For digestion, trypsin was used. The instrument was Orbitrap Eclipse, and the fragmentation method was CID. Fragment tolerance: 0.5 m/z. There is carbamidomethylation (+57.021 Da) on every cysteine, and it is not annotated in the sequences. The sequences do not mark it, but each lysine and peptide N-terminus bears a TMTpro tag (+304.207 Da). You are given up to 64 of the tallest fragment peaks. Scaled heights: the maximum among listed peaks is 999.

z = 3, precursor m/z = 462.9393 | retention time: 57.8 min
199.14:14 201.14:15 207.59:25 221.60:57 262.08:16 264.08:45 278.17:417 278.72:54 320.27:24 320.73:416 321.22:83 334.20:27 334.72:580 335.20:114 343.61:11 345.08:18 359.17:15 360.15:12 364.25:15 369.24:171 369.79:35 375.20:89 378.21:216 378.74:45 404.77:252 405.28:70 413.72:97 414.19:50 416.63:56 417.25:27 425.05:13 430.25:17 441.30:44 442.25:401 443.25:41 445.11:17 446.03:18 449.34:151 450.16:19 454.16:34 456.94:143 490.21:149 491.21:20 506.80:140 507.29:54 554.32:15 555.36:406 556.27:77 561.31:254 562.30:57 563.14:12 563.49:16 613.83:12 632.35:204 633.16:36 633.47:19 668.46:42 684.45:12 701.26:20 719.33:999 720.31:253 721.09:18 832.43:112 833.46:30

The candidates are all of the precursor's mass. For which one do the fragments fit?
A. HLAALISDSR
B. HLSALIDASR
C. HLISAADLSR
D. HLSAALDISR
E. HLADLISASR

C, i.e. HLISAADLSR. The counts of b and y ions that match are 9 for A, 11 for B, 20 for C, 13 for D and 8 for E.

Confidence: confident
Annotated peaks:
mz,ion
221.60,b1^2
278.17,b2^2
334.72,b3^2
375.20,y3
378.21,b4^2
404.77,b5-H2O^2
413.72,b5^2
416.63,y8^2
442.25,b1
443.25,b1+i
449.34,b6^2
456.94,p-H2O^3
490.21,y4
491.21,y4+i
506.80,b7^2
555.36,b2
556.27,b2+i
561.31,y5
562.30,y5+i
632.35,y6
633.16,y6+i
668.46,b3
719.33,y7
720.31,y7+i
832.43,y8
833.46,y8+i